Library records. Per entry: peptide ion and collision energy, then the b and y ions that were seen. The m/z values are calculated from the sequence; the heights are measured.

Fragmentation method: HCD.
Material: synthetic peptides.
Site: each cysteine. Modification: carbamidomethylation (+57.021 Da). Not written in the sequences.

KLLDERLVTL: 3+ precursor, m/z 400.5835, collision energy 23
132.102 62 y1+
233.150 21 y2+
242.186 5 b2+
378.224 5 b6++
434.766 22 b7++
470.297 38 b4+
484.300 73 b8++
534.824 100 b9++

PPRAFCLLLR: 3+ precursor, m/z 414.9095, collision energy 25
175.119 3 y1+
176.111 1 b3++
195.113 1 b2+
201.147 1 y3++
211.629 1 b4++
257.689 1 y4++
285.163 1 b5++
288.203 4 y2+
337.705 1 y5++
365.179 6 b6++
401.287 8 y3+
411.239 1 y6++
421.721 3 b7++
422.251 1 b4+
478.263 1 b8++
514.371 5 y4+
524.808 2 y8++
534.805 1 b9++
569.319 1 b5+
573.334 100 y9++
674.402 1 y5+
729.350 1 b6+
821.470 1 y6+
842.434 1 b7+
892.507 1 y7+
955.518 1 b8+

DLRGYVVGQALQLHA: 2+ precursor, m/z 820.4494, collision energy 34
227.114 100 y2+
229.118 2 b2+
340.198 23 y3+
385.219 6 b3+
402.224 2 b7++
419.233 1 y8++
430.735 2 b8++
442.241 1 b4+
468.257 7 y4+
494.764 15 b9++
530.283 29 b10++
581.341 4 y5+
586.825 6 b11++
605.304 3 b5+
628.343 1 y12++
650.854 4 b12++
652.378 3 y6+
704.373 10 b6+
706.394 1 y13++
707.396 5 b13++
762.936 21 y14++
775.926 11 b14++
780.436 1 y7+
803.441 15 b7+
837.458 6 y8+
860.462 4 b8+
936.526 3 y9+
988.521 9 b9+
1035.595 1 y10+
1059.558 18 b10+
1172.642 15 b11+
1255.679 1 y12+
1300.701 13 b12+
1413.785 5 b13+

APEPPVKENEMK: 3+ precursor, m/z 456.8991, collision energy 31
147.113 17 y1+
169.097 10 b2+
278.153 14 y2+
298.140 3 b3+
389.692 1 y6++
439.226 3 y7++
487.752 24 y8++
492.245 1 b5+
521.239 5 y4+
536.279 100 y9++
649.326 4 y11++
650.281 11 y5+
778.376 10 y6+
877.445 5 y7+
974.498 17 y8+
1071.550 8 y9+

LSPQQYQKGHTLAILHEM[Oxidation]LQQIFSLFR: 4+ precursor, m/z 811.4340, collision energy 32
175.119 61 y1+
201.123 100 b2+
298.176 8 b3+
322.187 13 y2+
391.732 6 y6++
426.235 10 b4+
435.271 12 y3+
522.303 39 y4+
554.293 7 b5+
584.299 7 b10++
669.372 87 y5+
691.365 8 b12++
738.401 12 y18+++
757.409 94 y19+++
782.456 38 y6+
782.901 20 y12++
783.425 40 b14++
839.443 12 y13++
897.148 12 y22+++
908.497 11 b16++
910.515 46 y7+
931.503 21 y15++
939.834 12 y23+++
973.510 16 b8+
1014.871 31 y25+++
1038.569 53 y17++
1038.573 53 y8+
1135.609 19 y19++
1151.657 13 y9+

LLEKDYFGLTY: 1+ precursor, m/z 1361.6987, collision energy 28
227.175 10 b2+
283.129 2 y2+
356.218 10 b3+
484.313 9 b4+
599.340 49 b5+
600.303 2 y5+
762.403 60 b6+
763.366 5 y6+
878.393 2 y7+
909.472 75 b7+
966.493 37 b8+
1006.488 19 y8+
1079.577 100 b9+
1135.531 13 y9+
1180.625 61 b10+
1248.615 3 y10+

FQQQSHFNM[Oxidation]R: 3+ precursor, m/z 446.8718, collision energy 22
175.119 6 y1+
276.134 37 b2+
404.182 10 y6++
436.197 13 y3+
468.211 8 y7++
532.241 100 y8++
583.266 7 y4+
596.270 40 y9++

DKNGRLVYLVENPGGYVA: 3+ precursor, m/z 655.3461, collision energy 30
189.123 54 y2+
244.129 5 b2+
473.759 5 b8++
530.301 12 b9++
563.282 11 y6+
579.835 22 b10++
644.356 25 b11++
701.378 100 b12++
749.904 8 b13++
778.415 16 b14++
783.447 11 b7+
806.926 100 b15++
888.457 47 b16++
946.510 9 b8+
1059.595 10 b9+
1158.663 13 b10+
1287.706 9 b11+
1401.749 17 b12+

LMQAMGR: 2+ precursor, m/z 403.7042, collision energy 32
175.119 21 y1+
232.140 15 y2+
245.132 6 b2+
347.162 2 y6++
363.181 18 y3+
373.190 3 b3+
434.218 58 y4+
562.277 100 y5+
693.317 38 y6+

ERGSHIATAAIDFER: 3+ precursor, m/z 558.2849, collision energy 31
175.119 11 y1+
226.119 2 y3++
284.135 42 b5++
286.151 1 b2+
304.162 2 y2+
340.174 1 y5++
340.677 34 b6++
343.172 1 b3+
376.196 37 b7++
426.720 16 b8++
430.204 3 b4+
451.230 21 y3+
461.735 1 y8++
462.238 14 b9++
497.757 10 b10++
554.299 1 b11++
566.257 21 y4+
567.263 100 b5+
611.812 2 b12++
679.341 20 y5+
680.347 12 b6+
750.378 29 y6+
751.385 13 b7+
821.415 22 y7+
852.432 1 b8+
922.463 32 y8+
923.469 13 b9+
993.500 25 y9+
994.506 13 b10+
1106.584 1 y10+
1107.591 1 b11+

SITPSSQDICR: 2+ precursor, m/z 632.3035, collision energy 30
175.119 9 y1+
201.123 47 b2+
302.171 19 b3+
335.150 5 y2+
433.195 2 y7++
448.234 6 y3+
481.722 100 y8++
532.245 65 y9++
563.261 5 y4+
691.319 4 y5+
778.351 12 y6+
865.383 15 y7+
962.436 71 y8+
1063.484 15 y9+

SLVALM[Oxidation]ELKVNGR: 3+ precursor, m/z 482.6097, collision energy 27
175.119 1 y1+
201.123 30 b2+
232.140 1 y2+
300.192 6 b3+
343.719 1 y6++
346.183 3 y3+
371.229 1 b4+
445.252 5 y4+
481.758 9 y8++
538.300 25 y9++
573.347 6 y5+
573.819 68 y10++
623.353 100 y11++
679.895 1 y12++
686.431 4 y6+
815.473 5 y7+
962.509 2 y8+